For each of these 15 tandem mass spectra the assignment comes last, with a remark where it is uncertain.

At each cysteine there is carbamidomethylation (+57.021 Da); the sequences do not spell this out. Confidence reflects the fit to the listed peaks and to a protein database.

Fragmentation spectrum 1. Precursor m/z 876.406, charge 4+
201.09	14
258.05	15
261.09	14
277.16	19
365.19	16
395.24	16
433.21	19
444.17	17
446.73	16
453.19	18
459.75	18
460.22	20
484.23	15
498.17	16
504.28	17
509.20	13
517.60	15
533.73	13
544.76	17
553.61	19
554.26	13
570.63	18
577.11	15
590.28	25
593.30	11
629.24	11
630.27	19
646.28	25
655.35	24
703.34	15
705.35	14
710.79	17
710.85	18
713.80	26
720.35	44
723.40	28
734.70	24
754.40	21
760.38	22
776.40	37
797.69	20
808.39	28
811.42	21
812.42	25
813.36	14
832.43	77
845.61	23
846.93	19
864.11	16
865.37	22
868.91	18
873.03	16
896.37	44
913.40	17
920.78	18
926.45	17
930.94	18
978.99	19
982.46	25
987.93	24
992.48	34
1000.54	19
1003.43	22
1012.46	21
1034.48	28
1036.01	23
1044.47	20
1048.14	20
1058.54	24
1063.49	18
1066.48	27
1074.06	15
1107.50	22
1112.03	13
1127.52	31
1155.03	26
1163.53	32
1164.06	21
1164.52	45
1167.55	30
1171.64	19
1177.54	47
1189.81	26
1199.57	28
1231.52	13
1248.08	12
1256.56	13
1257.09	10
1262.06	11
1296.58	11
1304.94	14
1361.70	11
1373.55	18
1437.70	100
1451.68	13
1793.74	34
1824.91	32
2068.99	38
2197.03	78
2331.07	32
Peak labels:
  808.39 y6
  1058.54 y8
  1171.64 y9
  1437.70 y11
  517.60 y12 3+
  811.42 y13 2+
  1034.48 y17 2+
  2197.03 y18
  1163.53 y19 2+
  365.19 b3
  832.43 b7
  992.48 b8
  1177.54 b10
  710.85 y11-NH3 2+
  1155.03 y19-NH3 2+
  544.76 b9-H2O 2+
  444.17 NAEE internal
Call: NIHPEQICNAEEDEDSALEHLHLENNYIR (0.90)
PTMs: only the fixed ones
Source protein: Extracellular matrix protein 2 (Ecm2, Q5FW85)
Species: Mus musculus
Order not fixed by the main ion series: N1-H3, P4-I7, N9-A10, D13-S16, E19-H20, H22-L23, E24-R29

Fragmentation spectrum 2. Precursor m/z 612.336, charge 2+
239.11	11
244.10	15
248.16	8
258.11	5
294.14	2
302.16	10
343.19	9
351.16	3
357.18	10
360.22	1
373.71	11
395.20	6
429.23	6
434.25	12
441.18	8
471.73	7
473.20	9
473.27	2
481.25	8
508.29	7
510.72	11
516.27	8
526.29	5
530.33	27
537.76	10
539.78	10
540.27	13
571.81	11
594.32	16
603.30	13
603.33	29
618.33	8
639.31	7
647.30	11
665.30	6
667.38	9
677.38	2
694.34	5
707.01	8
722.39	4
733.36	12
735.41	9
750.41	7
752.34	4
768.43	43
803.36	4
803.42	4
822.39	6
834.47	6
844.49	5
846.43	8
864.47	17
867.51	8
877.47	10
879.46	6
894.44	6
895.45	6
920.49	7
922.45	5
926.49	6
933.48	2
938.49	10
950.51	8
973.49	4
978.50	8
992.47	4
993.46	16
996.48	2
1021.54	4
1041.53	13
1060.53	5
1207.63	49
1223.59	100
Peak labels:
  530.33 y5
  667.38 y6
  768.43 y7
  867.51 y8
  434.25 y8 2+
  244.10 b2
  357.18 b3
  694.34 b6
  864.47 b8
  978.50 b9
  343.19 y3-NH3
  540.27 b5-NH3
  733.36 b7-H2O
  846.43 b8-H2O
  481.25 b9-NH3 2+
  1060.53 b10-NH3
  950.51 a9
  603.33 p-H2O 2+
  395.20 VTHG internal
  429.23 DLVT internal
Call: QDLVTHGINVK (0.99)
PTMs: none
Source protein: Probable cysteine--tRNA ligase, mitochondrial (Cars2, Q8BYM8)
Species: Mus musculus
Order not fixed by the main ion series: Q1-D2, G7-I8, V10-K11

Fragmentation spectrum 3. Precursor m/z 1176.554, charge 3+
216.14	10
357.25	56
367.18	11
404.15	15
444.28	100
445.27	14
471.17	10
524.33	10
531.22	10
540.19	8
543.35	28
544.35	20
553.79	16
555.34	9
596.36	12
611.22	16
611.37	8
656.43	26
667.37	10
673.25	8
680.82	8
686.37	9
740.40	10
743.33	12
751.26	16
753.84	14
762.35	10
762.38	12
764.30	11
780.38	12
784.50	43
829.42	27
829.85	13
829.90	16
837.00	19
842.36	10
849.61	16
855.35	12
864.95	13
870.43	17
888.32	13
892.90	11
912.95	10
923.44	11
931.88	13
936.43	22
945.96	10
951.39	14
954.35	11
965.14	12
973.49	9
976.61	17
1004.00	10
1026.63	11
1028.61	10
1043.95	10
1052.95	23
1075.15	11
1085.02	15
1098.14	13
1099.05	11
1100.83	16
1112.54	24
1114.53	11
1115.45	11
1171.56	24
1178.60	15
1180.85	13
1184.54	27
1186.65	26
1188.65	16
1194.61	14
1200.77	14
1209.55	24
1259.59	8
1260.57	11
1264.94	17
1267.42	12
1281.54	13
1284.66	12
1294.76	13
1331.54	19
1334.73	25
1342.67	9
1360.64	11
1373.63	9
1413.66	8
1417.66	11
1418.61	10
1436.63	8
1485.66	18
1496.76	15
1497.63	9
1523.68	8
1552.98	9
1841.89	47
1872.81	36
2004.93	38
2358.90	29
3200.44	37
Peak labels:
  357.25 y3
  444.28 y4
  543.35 y5
  656.43 y6
  784.50 y7
  1026.63 y9
  1186.65 y10
  667.37 y11 2+
  1496.76 y12
  1841.89 y15
  2004.93 y16
  3200.44 y26
  524.33 b5
  870.43 b8
  1112.54 b10
  1259.59 b11
  1360.64 b12
  1523.68 b13
  912.95 y15-NH3 2+
  1413.66 y23-H2O 2+
  471.17 CYF internal
  531.22 CLEQ internal
Call: TLIPVCADNQM[+15.9949]TYYNACYFCLEQLVSPIK (0.99)
PTMs: oxidation on M11
Source protein: Serine protease inhibitor Kazal-type 11 (Spink11, Q09TK7)
Species: Mus musculus
Order not fixed by the main ion series: T1-I3, P4-V5, C6-D8, N9-Q10, N15-C17, L21-E22, P27-K29

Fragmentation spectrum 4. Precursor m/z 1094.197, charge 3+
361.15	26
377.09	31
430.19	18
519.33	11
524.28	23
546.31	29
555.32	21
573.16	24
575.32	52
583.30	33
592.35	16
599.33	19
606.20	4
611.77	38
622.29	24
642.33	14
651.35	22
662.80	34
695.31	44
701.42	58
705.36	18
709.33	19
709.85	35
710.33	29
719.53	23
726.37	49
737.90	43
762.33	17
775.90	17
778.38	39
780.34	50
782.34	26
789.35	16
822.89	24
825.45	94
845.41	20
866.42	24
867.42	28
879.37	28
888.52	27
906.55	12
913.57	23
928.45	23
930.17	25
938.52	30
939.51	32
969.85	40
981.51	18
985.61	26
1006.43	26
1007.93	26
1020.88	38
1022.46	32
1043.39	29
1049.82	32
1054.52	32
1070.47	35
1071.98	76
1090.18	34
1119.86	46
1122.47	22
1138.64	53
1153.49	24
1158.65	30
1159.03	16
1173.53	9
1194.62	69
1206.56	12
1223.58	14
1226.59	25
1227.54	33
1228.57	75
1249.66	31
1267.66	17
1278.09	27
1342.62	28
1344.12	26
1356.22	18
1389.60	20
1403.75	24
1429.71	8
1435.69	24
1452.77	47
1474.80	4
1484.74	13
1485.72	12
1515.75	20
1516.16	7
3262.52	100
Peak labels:
  726.37 y6
  825.45 y7
  938.52 y8
  1138.64 y10
  1484.74 y13
  822.89 y14 2+
  1022.46 b9
  611.77 b11 2+
  1071.98 b19 2+
  1228.57 b22 2+
  1278.09 b23 2+
  1342.62 b24 2+
  709.85 b13-H2O 2+
  710.33 b13-NH3 2+
  1515.75 b27-NH3 2+
  361.15 ISC internal
  430.19 QEAT internal
Call: YTVSKDEAQEATLISCDACSLIVELLHQS (0.90)
PTMs: only the fixed ones
Source protein: DnaJ homolog subfamily C member 24 (Dnajc24, Q91ZF0)
Species: Mus musculus
Order not fixed by the main ion series: Y1-Q9, E10-A11, T12-S15, D17-C19, S20-L21, L25-S29

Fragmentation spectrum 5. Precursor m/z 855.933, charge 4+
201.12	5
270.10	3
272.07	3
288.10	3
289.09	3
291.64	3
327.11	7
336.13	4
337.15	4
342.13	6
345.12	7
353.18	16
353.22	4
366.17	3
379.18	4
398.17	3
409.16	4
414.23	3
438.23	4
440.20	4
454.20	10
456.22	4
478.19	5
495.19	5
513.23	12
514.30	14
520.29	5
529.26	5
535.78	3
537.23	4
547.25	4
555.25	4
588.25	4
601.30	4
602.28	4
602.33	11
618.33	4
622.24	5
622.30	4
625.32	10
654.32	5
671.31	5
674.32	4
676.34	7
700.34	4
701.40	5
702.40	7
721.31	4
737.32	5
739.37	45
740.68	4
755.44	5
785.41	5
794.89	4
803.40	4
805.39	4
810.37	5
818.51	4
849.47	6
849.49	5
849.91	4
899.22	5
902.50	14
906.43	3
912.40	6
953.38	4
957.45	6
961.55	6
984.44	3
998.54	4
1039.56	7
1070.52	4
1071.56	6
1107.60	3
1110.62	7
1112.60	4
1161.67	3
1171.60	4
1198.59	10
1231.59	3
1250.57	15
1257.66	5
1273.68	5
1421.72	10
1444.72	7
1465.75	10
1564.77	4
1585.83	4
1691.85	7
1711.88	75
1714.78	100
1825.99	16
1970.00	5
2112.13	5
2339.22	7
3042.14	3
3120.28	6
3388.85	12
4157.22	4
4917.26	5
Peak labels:
  602.33 y5
  701.40 y6
  961.55 y8
  1161.67 y10
  1825.99 y16
  2112.13 y19
  454.20 b4
  555.25 b5
  739.37 b7
  906.43 b9-NH3
Call: HSQTTAIPSCPEGTQPLYSGFSLLFVQGNKR (0.90)
PTMs: only the fixed ones
Source protein: Collagen alpha-3(IV) chain (Col4a3, Q9QZS0)
Species: Mus musculus
Order not fixed by the main ion series: H1-T4, A6-I7, P8-E12, G13-Q15, P16-F21, S22-L23, L24-F25, Q27-R31

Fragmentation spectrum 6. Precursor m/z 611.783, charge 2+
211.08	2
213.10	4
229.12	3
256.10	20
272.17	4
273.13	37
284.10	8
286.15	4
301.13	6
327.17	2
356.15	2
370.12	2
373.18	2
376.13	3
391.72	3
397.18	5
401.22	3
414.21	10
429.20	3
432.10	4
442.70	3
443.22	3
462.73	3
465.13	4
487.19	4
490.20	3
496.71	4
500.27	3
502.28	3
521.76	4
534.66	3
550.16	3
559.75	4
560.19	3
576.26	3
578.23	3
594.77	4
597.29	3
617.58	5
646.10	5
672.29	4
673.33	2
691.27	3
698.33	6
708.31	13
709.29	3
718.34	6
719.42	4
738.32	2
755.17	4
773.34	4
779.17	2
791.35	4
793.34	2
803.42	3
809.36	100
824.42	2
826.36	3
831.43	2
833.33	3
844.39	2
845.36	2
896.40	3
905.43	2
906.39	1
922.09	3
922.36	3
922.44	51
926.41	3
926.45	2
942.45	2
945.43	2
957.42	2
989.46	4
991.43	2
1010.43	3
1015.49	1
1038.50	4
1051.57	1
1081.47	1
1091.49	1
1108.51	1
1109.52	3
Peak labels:
  708.31 y6
  809.36 y7
  922.44 y8
  1108.51 y9
  301.13 b2
  414.21 b3
  673.33 b6
  286.15 y2-NH3
  373.18 y3-NH3
  691.27 y6-NH3
  791.35 y7-H2O
  905.43 y8-NH3
  1091.49 y9-NH3
  284.10 b2-NH3
  397.18 b3-NH3
  273.13 a2
  376.13 CSQ internal
  401.22 WIT internal
Call: NWITTGCSQR (0.99)
PTMs: only the fixed ones
Order not fixed by the main ion series: T5-G6, C7-R10

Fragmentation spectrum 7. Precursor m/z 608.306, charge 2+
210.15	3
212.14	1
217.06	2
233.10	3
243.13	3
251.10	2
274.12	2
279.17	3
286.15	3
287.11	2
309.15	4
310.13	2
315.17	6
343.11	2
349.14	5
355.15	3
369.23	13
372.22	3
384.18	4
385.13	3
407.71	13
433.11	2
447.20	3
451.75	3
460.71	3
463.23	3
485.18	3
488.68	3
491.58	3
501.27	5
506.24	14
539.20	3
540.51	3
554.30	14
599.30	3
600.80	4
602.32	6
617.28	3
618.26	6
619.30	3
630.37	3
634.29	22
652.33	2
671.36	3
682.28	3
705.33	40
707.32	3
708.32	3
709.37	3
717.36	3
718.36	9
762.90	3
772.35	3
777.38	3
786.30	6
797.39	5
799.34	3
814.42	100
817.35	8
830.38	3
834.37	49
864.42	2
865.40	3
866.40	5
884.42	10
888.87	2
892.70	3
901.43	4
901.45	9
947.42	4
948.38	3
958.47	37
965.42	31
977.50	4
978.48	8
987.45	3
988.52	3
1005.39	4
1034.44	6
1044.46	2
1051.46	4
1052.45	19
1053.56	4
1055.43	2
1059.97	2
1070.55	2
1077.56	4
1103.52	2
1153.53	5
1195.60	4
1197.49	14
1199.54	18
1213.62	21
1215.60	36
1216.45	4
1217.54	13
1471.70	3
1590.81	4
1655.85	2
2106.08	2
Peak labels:
  369.23 y3
  554.30 y5
  717.36 y6
  814.42 y7
  407.71 y7 2+
  901.45 y8
  958.47 y9
  315.17 b4
  797.39 y7-NH3
  884.42 y8-NH3
  1053.56 y10-H2O
  384.18 b5-H2O
  599.30 p-H2O 2+
Call: SGLGSPYGQPPR (0.99)
PTMs: none
Source protein: PDZ and LIM domain protein 4 (Pdlim4, P70271)
Species: Mus musculus
Order not fixed by the main ion series: S1-L3, G8-Q9, P10-R12

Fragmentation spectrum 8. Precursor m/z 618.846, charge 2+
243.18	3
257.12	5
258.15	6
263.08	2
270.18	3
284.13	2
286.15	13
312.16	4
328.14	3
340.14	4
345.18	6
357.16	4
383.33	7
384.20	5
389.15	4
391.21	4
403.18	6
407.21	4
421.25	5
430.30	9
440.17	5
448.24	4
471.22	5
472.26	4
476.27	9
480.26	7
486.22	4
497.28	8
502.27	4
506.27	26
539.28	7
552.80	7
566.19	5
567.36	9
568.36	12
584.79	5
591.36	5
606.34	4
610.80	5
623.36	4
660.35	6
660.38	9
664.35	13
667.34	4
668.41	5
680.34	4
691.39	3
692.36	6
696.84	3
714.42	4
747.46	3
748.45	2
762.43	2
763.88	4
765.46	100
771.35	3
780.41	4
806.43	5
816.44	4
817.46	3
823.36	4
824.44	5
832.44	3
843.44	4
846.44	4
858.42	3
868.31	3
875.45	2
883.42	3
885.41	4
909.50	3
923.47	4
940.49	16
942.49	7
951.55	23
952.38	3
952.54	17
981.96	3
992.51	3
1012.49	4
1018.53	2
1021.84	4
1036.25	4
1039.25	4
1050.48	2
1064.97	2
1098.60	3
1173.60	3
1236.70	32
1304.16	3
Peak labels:
  430.30 y4
  567.36 y5
  668.41 y6
  765.46 y7
  951.55 y8
  476.27 y8 2+
  286.15 b2
  747.46 y7-H2O
  748.45 y7-NH3
  480.26 b8-H2O 2+
  421.25 HGLI internal
  506.27 PTHGL internal
Call: VWWPTHGLIK (0.99)
PTMs: none
Source protein: Predicted gene, EG433178 (Spink14, B9EJP9)
Species: Mus musculus
Order not fixed by the main ion series: V1-W2, G7-K10

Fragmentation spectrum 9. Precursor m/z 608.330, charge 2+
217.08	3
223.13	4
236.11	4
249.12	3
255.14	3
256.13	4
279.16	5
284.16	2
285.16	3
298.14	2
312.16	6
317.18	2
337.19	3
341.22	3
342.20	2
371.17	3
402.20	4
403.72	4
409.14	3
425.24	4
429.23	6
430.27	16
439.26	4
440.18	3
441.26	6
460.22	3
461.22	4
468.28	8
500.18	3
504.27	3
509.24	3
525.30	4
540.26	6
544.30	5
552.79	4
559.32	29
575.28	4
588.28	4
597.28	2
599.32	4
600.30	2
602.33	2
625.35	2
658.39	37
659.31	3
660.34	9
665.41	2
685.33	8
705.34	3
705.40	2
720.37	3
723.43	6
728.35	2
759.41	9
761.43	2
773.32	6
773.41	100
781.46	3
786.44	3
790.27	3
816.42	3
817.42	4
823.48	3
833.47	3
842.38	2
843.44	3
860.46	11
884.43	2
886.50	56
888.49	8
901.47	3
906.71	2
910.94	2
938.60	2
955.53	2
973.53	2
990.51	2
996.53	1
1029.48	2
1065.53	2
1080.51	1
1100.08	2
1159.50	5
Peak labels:
  430.27 y4
  559.32 y5
  658.39 y6
  773.41 y7
  886.50 y8
  217.08 b2
  312.16 b3-H2O
  425.24 b4-H2O
  540.26 b5-H2O
  599.32 p-H2O 2+
  429.23 SIID internal
Call: ESIIDVEGVVR (0.99)
PTMs: none
Source protein: Aspartate--tRNA ligase, cytoplasmic (Dars1, Q922B2)
Species: Mus musculus
Order not fixed by the main ion series: E1-S2, G8-R11

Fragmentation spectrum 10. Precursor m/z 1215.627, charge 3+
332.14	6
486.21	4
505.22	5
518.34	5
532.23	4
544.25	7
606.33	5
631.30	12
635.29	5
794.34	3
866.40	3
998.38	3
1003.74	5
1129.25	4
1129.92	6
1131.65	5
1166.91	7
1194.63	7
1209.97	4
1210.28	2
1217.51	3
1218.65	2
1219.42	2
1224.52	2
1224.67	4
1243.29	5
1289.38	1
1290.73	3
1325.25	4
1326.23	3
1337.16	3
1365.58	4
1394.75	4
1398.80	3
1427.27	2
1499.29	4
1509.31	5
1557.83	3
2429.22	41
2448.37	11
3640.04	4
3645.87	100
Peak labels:
  1131.65 y22 2+
  2448.37 y24
  1224.67 y24 2+
  532.23 b5
  631.30 b6
  794.34 b7
  1499.29 y29-NH3 2+
  1365.58 b13-H2O
  1209.97 p-NH3 3+
Call: CVASNVYGM[+15.9949]AQSVVNLSVHGPPTVSVLPEGPVHVK (0.60)

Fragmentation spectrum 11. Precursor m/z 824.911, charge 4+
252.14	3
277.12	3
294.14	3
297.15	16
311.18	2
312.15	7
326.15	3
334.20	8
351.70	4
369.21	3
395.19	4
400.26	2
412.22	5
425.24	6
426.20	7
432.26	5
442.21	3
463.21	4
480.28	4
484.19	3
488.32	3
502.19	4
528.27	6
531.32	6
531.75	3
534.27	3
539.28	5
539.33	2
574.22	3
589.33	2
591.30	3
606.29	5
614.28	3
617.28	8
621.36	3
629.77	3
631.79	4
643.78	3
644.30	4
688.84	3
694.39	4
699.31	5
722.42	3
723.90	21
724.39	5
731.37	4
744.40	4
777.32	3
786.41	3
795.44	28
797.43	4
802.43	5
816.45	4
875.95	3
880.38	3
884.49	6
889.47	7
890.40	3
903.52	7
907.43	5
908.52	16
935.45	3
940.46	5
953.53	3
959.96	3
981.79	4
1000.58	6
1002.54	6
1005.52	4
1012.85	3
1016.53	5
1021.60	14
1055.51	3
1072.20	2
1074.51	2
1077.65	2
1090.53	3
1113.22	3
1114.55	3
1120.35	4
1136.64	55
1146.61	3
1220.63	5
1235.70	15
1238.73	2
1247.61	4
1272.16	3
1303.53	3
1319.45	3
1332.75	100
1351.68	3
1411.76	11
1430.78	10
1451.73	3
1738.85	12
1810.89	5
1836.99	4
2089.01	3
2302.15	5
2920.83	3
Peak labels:
  589.33 y6
  297.15 y8 3+
  1002.54 y9
  1220.63 y11
  1351.68 y12
  1738.85 y16
  617.28 b6
  890.40 b8
  531.75 b10 2+
Call: DKATSNICTAQALLANMAAMFAIYHGSQGLK (0.90)
PTMs: only the fixed ones
Source protein: Glycine dehydrogenase (decarboxylating), mitochondrial (Gldc, Q91W43)
Species: Mus musculus
Order not fixed by the main ion series: D1-N6, I7-C8, T9-A10, Q11-A15, N16-A19, F21-A22, Y24-H25, G26-K31

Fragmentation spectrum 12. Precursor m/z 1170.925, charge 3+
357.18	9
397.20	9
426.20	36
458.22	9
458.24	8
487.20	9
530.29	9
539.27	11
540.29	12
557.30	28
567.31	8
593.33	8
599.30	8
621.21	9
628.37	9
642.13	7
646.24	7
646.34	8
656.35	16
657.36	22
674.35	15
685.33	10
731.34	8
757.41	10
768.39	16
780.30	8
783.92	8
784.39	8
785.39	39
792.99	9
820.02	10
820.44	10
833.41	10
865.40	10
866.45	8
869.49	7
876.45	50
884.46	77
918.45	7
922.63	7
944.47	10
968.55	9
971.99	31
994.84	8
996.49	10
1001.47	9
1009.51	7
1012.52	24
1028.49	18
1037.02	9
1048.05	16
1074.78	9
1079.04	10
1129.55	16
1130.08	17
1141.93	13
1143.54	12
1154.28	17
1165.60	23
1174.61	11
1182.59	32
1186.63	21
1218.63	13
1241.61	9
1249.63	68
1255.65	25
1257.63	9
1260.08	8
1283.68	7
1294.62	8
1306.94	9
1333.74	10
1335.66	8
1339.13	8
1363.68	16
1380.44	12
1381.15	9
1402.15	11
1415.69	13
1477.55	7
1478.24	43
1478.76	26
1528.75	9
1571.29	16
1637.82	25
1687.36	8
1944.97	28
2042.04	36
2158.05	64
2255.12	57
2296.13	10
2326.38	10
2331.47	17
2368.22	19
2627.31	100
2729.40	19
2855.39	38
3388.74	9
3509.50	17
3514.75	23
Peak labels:
  876.45 y7
  1637.82 y14
  971.99 y17 2+
  1079.04 y19 2+
  1249.63 y22 2+
  2627.31 y23
  1363.68 y24 2+
  2855.39 y25
  458.22 b5
  557.30 b6
  656.35 b7
  785.39 b8
  884.46 b9
  1255.65 b12
  1944.97 b19
  2042.04 b20
  1012.52 y18-H2O 2+
  539.27 b6-H2O
  866.45 b9-H2O
  757.41 a8
  487.20 EVEE internal
Call: AADISVVEVEEIVDVGTFAPEDIHVPNIYVDR (0.90)
PTMs: none
Source protein: Succinyl-CoA:3-ketoacid coenzyme A transferase 2A, mitochondrial (Oxct2a, Q9JJN4)
Species: Mus musculus
Order not fixed by the main ion series: A1-S5, E11-I12, D14-V15, G16-F18, E21-V25, P26-R32

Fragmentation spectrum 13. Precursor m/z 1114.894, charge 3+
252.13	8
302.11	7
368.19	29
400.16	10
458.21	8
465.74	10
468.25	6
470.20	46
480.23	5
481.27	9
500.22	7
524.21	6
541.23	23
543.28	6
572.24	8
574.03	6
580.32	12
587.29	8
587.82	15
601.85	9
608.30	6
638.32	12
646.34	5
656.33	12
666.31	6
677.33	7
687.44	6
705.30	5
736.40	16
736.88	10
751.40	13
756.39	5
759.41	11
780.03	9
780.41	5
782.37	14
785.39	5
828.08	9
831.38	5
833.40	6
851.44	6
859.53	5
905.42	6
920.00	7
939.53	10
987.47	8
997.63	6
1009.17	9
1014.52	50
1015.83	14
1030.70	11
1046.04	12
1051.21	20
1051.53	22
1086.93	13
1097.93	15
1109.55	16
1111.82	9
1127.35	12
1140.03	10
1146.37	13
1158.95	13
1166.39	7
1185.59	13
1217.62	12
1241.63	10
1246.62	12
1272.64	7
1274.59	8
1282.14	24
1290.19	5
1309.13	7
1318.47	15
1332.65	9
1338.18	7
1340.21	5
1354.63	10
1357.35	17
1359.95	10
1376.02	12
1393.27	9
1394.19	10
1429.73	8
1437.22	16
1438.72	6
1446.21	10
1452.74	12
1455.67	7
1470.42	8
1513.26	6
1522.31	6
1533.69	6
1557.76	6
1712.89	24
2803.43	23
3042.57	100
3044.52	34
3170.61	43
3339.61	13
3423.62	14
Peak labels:
  751.40 y6
  587.82 y10 2+
  736.40 y13 2+
  1712.89 y16
  1437.22 y26 2+
  302.11 b2
  470.20 b4
  541.23 b5
  782.37 b7
  1185.59 b10
  756.39 y14-NH3 2+
  1272.64 y23-NH3 2+
  524.21 b5-NH3
Call: [+42.0106]-MQPAAQLQFQNLMSPSGPSLPQPTPIHQEK (0.90)
PTMs: acetylation on the N-terminus
Source protein: IQ domain-containing protein N (Iqcn, A0A1D5RMD1)
Species: Mus musculus
Order not fixed by the main ion series: M1-Q2, P3-A4, Q6-L7, Q8-Q10, N11-S14, P15-G17, P18-L20, P21-T24, P25-K30

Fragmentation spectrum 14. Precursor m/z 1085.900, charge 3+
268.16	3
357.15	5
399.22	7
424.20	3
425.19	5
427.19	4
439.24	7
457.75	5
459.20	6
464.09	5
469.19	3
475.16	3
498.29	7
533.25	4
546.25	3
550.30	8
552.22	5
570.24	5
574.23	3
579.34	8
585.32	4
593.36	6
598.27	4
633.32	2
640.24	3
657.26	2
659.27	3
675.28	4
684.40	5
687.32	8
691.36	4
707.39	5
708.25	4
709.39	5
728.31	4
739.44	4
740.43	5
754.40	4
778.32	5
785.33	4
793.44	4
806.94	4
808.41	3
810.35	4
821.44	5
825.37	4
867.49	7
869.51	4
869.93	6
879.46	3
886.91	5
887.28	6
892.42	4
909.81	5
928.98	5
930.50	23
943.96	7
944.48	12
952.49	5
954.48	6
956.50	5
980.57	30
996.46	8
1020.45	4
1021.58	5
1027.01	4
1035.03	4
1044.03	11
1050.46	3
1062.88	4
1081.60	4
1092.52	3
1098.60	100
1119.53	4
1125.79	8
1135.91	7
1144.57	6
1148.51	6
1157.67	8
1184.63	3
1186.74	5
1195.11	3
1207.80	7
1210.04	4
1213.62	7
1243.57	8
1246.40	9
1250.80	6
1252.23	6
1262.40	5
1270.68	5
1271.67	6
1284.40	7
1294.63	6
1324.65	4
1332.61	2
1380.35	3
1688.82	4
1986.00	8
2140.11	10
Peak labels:
  930.50 y8
  1098.60 y10
  585.32 y11 2+
  1270.68 y12
  1195.11 y22 2+
  399.22 b4
  498.29 b5
  739.44 b7
  867.49 b8
  980.57 b9
  1986.00 b18
  869.93 y16-H2O 2+
  593.36 b6-H2O
  475.16 SEEE internal
  598.27 PAPATC internal
Call: ELVGVLQQLGFDISEEEVTAPAPATCQILK (0.90)
PTMs: only the fixed ones
Source protein: Phospholysine phosphohistidine inorganic pyrophosphate phosphatase (Lhpp, Q9D7I5)
Species: Mus musculus
Order not fixed by the main ion series: E1-G4, L6-Q7, G10-V18, P21-A22, P23-K30

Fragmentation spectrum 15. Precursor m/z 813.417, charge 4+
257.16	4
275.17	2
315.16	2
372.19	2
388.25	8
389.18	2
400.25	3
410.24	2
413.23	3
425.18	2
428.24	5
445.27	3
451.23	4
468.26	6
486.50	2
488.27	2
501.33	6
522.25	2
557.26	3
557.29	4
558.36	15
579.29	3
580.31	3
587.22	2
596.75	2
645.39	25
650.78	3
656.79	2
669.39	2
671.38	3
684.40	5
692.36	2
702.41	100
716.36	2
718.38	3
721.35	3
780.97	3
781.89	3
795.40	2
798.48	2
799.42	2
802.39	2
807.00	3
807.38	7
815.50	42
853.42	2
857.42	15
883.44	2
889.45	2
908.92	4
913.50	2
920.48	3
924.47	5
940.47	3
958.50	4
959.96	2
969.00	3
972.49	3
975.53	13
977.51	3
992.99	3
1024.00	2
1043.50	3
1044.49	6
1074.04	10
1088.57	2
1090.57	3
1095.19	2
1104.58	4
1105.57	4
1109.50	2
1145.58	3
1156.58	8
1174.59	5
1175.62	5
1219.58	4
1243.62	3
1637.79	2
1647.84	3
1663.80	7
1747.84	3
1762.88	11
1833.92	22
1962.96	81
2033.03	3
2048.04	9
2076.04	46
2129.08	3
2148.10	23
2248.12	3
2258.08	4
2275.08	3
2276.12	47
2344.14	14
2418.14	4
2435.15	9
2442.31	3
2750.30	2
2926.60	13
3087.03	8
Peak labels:
  275.17 y2
  388.25 y3
  501.33 y4
  558.36 y5
  645.39 y6
  702.41 y7
  815.50 y8
  975.53 y9
  488.27 y9 2+
  1104.58 y10
  1175.62 y11
  468.26 b4
  857.42 b7
  1043.50 b8
  522.25 b8 2+
  1156.58 b9
  1243.62 b10
  1663.80 b13
  1762.88 b14
  1833.92 b15
  1962.96 b16
  2076.04 b17
  1074.04 b18 2+
  716.36 b18 3+
  2276.12 b19
  2750.30 b24
  684.40 y7-H2O
  798.48 y8-NH3
  958.50 y9-NH3
  579.29 y11-H2O 2+
  451.23 b4-NH3
  2129.08 b18-H2O
  2258.08 b19-H2O
  2418.14 b20-H2O
  2048.04 a17
  2248.12 a19
  389.18 QPY internal
Call: KPNQPYEWISYKEVAELAECIGSGLIQK (0.99)
PTMs: only the fixed ones
Source protein: Long-chain-fatty-acid--CoA ligase 1 (Acsl1, P41216)
Species: Mus musculus
Order not fixed by the main ion series: K1-Q4, P5-E7, Y11-E13, Q27-K28

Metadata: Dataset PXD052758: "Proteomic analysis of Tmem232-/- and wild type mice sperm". The sample was prepared from Mus musculus. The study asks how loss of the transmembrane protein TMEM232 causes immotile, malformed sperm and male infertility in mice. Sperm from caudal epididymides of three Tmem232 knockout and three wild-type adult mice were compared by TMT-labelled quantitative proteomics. Digestion: trypsin. Instrument for these spectra: timsTOF Pro. Charge deconvolution was applied to those fragments whose charge was readable.